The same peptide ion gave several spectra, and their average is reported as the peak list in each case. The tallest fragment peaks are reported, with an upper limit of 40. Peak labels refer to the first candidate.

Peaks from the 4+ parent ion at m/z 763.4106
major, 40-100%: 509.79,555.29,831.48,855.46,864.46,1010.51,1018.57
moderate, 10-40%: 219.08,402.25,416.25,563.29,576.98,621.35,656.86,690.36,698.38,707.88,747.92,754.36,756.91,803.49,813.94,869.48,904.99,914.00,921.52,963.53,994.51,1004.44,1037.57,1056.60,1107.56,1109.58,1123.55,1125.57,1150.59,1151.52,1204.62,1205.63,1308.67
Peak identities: 1125.57: y10; 563.29: y10 2+; 621.35: b5; 831.48: b7 +PL; 416.25: b7 2+; 1056.60: b10 +PGA; 656.86: b12 2+ +QQ; 756.91: b14 2+ +TV; 813.94: b15 2+ +N; 864.46: b16 2+ +T; 914.00: b17 2+ +V; 963.53: b18 2+ +V; 1010.51: y9-H2O; 1107.56: y10-H2O; 698.38: b13-H2O 2+; 747.92: b14-H2O 2+; 855.46: b16-H2O 2+; 904.99: b17-H2O 2+; 803.49: a7
Possible peptides:
1. LVHRDPLPGAQQTVNTVVPPSLSAHC(cam)LK(ox)	0.90
PTMs: carbamidomethylation on C26 and oxidation on K28
Share of listed intensity explained: 49%
Cleavages seen: 9 of 27
Protein match: Magnesium-transporting ATPase, P-type 1 (mgtA, P0ABB8)
Position in protein: 17-44
Protein's organism: Escherichia coli

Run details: Organism(s): Escherichia coli. Fragmented by HCD.